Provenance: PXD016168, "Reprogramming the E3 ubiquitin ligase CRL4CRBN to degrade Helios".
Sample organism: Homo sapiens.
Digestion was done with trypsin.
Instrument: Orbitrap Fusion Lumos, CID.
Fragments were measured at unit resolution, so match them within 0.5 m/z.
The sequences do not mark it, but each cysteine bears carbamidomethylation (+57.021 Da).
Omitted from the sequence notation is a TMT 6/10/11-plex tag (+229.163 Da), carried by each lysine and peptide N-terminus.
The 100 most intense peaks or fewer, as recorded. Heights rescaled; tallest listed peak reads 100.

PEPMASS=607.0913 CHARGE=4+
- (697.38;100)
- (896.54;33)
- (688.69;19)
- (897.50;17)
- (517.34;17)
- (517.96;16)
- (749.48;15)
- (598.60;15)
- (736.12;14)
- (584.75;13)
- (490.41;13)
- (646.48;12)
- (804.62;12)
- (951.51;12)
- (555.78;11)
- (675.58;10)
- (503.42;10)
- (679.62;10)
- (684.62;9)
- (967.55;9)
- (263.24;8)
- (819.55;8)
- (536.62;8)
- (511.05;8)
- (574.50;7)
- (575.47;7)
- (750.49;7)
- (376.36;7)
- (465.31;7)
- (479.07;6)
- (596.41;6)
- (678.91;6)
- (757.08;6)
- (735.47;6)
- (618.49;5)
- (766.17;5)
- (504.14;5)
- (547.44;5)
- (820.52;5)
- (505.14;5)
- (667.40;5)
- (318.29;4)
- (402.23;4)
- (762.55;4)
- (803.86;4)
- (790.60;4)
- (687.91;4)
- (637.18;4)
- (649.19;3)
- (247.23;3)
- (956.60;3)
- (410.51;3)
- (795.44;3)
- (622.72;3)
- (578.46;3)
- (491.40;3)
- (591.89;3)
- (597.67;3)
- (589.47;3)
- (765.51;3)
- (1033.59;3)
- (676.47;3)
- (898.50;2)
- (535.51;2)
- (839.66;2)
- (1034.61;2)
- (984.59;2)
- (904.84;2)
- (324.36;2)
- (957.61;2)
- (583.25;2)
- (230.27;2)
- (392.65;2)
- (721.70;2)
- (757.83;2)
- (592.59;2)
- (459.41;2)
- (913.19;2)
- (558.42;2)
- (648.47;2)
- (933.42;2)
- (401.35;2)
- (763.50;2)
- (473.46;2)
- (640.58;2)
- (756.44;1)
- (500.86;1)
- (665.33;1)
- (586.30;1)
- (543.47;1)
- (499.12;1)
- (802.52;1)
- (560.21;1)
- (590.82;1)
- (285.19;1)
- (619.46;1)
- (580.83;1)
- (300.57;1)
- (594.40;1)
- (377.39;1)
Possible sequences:
* GDTVFFHPLLIHGSGQNK | 0.99
Modifications: only the fixed ones | Formula: C106[13C]8H175N27[15N]2O29 | Calculated monoisotopic mass: 2424.3320 Da | Precursor error: +1.7 ppm | Matched intensity: 52% | Bond coverage: 13 of 17 | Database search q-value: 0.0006 | Order not shown by the fragments: G1-D2, V4-F5, P8-L9
Ions assigned: y1 at 376.36 | y1 isotope at 377.39 | b2 at 402.23 | y2 at 490.41 | y2 isotope at 491.40 | b3 at 503.42 | b7++ at 517.34 | b12+++ at 536.62 | b13+++ at 555.78 | b14+++ at 584.75 | y9++ at 591.89 | y3 at 618.49 | y3 isotope at 619.46 | b16+++ at 646.48 | y4 at 675.58 | y4 isotope at 676.47 | y11++ at 697.38 | b11++ at 735.47 | b5 at 749.48 | b5 isotope at 750.49 | y5 at 762.55 | y5 isotope at 763.50 | y12++ at 765.51 | y6 at 819.55 | y6 isotope at 820.52 | b6 at 896.54 | b6 isotope at 897.50 | y7 at 956.60 | y7 isotope at 957.61 | b7 at 1033.59